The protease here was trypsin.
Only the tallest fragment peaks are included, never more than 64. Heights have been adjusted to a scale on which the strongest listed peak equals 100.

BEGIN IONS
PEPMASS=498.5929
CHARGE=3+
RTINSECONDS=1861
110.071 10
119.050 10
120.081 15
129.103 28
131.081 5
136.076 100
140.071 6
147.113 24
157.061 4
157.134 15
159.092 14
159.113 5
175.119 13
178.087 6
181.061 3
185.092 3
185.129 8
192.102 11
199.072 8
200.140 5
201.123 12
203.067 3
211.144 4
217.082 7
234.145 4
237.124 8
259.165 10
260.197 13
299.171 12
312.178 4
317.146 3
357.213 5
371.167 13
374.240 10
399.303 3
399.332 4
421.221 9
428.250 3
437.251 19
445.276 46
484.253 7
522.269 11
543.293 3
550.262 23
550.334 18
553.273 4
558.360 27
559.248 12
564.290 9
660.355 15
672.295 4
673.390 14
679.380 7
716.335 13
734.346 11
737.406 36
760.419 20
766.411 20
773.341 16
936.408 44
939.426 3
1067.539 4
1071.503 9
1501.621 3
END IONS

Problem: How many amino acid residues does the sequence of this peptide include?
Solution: Its length is 13 residues.

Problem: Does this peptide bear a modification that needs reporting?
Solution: No, nothing to report.

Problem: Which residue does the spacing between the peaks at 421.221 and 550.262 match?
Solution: For a gap of 129.041, the match is glutamate (E), with residue mass 129.043.

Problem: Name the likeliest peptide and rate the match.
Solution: YTREPSSDIANLK
Confidence: 99%

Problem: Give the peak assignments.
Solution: 129.103 = y1-18 | 136.076 = immonium Y | 147.113 = y1 | 157.134 = internal-IA-28 | 185.092 = internal-PS | 185.129 = internal-IA | 203.067 = internal-SD | 237.124 = a2 | 260.197 = y2 | 299.171 = internal-IAN | 357.213 = y3-17 | 374.240 = y3 | 421.221 = b3 | 428.250 = y4-17 | 445.276 = y4 | 484.253 = internal-TREP | 522.269 = a4 | 550.262 = b4 | 558.360 = y5 | 673.390 = y6 | 716.335 = b6-18 | 734.346 = b6 | 760.419 = y7 | 936.408 = b8

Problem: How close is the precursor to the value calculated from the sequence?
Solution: m/z (calc) = 498.5913; error = +3.1 ppm.

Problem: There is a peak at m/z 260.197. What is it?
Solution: The peak at m/z 260.197 is y2: the last 2 residues (LK), charge 1+.

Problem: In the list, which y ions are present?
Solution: y1, y2, y3, y4, y5, y6 and y7.